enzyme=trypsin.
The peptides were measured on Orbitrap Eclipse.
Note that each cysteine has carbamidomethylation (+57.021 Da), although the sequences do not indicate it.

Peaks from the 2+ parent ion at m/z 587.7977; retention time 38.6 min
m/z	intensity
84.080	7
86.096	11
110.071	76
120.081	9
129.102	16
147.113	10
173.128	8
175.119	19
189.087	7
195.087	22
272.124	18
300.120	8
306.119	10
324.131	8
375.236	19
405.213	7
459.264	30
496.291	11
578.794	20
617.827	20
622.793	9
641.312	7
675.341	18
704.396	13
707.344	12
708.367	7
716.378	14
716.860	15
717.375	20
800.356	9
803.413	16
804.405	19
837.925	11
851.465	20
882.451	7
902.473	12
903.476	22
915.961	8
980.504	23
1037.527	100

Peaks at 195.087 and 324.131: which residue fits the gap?
Gap 129.044: glutamate (E), residue mass 129.043.

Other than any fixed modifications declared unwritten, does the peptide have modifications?
No, nothing to report.

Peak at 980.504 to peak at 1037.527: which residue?
Measured gap 57.023 versus residue mass 57.021: a match to glycine (G).

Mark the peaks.
175.119	y_1
375.236	y_3
704.396	y_6
851.465	y_7
980.504	y_8
1037.527	y_9
195.087	b_2
324.131	b_3
800.356	b_7
306.119	b_3-H2O
578.794	p-H2O++
86.096	immonium L/I
110.071	immonium H
120.081	immonium F

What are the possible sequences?
HGEFTLDTVR
Match confidence: 99%